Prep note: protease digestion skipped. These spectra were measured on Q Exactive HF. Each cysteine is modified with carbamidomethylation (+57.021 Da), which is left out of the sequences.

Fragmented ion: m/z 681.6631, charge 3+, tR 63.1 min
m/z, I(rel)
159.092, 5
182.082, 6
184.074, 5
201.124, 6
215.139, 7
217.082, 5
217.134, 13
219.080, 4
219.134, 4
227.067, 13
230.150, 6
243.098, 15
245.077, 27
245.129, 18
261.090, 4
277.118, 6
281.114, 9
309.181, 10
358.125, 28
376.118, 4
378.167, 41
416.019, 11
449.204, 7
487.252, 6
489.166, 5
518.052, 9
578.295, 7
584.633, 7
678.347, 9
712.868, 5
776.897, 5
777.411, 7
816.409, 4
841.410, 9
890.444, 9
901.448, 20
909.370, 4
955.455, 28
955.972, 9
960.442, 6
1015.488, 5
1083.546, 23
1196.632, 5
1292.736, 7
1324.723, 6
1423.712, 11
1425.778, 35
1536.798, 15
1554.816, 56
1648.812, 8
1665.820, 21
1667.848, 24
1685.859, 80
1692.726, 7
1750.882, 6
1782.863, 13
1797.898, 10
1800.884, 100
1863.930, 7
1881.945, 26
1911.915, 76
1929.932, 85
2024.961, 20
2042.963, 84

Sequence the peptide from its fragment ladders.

The precursor m/z of 681.6631 at charge 3+ translates to a neutral mass of 2041.967 Da.

We read the y series from the C-terminus, starting from water plus a proton (19.018):
y2 281.114: +262.096 = maybe D + F, or M + M; order not shown
y3 378.167: +97.053 = P
y4 449.204: +71.037 = A
y6 678.347: +229.143 = maybe K + T; order not shown
y7 841.410: +163.063 = Y
y8 955.455: +114.045 = N
y9 1083.546: +128.091 = K
y10 1196.632: +113.086 = L/I
y11 1324.723: +128.091 = K
y12 1425.778: +101.055 = T
y13 1554.816: +129.038 = E
y14 1685.859: +131.043 = M
y15 1800.884: +115.025 = D
y16 1929.932: +129.048 = E
From the last y ion to the intact peptide (MH+): 113.04 = A with the terminal +42.01

b series read N-terminus first; origin at a proton (1.007):
b2 243.098: +242.091 = maybe N + Q; order not shown
b3 358.125: +115.027 = D
b4 489.166: +131.041 = M
b? 960.442: +471.276 = a stretch of undetermined residues
b? 1665.820: +705.378 = a stretch of undetermined residues
MH+ - H2O - last b ion: 359.14 = a stretch of undetermined residues

The steps fix (+42.01)-AEDMETKLKNY<gap 229.143>AP<gap 262.096>, where a mass stands for residues that they leave open. Read L as L or I.

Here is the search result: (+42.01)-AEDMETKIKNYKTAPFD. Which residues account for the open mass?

- KT: calculated 229.143, observed 229.143
- FD: calculated 262.095, observed 262.096
Whole peptide: calculated 2041.967 Da, measured 2041.967.

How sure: 0.99
What each peak is: 281.114 -> y2; 378.167 -> y3; 449.204 -> y4; 678.347 -> y6; 841.410 -> y7; 955.455 -> y8; 1083.546 -> y9; 1196.632 -> y10; 1324.723 -> y11; 1425.778 -> y12; 1554.816 -> y13; 1685.859 -> y14; 1800.884 -> y15; 1929.932 -> y16; 243.098 -> b2; 358.125 -> b3; 489.166 -> b4; 960.442 -> b8; 1665.820 -> b14; 1536.798 -> y13-H2O; 1667.848 -> y14-H2O; 1782.863 -> y15-H2O; 1911.915 -> y16-H2O; 217.082 -> int(ED-CO); 217.134 -> int(PF-CO); 227.067 -> int(ED-H2O); 230.150 -> int(TK); 245.077 -> int(ED); 245.129 -> int(PF); 261.090 -> int(ME); 376.118 -> int(EDM)